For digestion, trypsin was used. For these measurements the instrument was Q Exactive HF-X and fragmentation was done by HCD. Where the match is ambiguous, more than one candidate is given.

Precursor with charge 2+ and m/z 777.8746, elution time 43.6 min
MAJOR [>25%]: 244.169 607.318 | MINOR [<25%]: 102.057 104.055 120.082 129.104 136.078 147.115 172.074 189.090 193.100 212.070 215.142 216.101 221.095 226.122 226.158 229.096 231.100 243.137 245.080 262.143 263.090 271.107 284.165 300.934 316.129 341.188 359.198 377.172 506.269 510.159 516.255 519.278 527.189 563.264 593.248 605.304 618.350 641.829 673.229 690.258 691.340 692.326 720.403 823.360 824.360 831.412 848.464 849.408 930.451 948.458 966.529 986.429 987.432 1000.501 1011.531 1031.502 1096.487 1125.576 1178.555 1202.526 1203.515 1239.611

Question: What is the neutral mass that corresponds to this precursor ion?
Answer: 1553.735 Da, obtained as 2 × (m/z − 1.00728).

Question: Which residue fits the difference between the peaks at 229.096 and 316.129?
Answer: Observed 87.033, residue mass 87.032, matched to serine (S).

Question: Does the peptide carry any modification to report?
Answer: None to report.

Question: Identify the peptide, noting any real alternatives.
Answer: NGGSNNYQITFDPK
How sure: 99%

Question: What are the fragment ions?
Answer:
120.082  imm(F)
129.104  y1-H2O
136.078  imm(Y)
147.115  y1
172.074  b2
212.070  b3-NH3
215.142  int IT
226.158  y2-H2O
229.096  b3
244.169  y2
316.129  b4
341.188  y3-H2O
359.198  y3
506.269  y4
527.189  b6-NH3
607.318  y5
690.258  b7-NH3
720.403  y6
848.464  y7
1011.531  y8
1125.576  y9
1239.611  y10

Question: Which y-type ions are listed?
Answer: y1, y2, y3, y4, y5, y6, y7, y8, y9 and y10.

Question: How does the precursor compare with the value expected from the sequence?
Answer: That is an error of +15.2 ppm, since the calculated m/z is 777.8628.

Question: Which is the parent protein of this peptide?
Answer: YbbR-like protein (KIJ12_09245, A0A9Q3SYK5, Leuconostoc gasicomitatum), residues 246 to 259 (not unique: other genes encoding it, 1).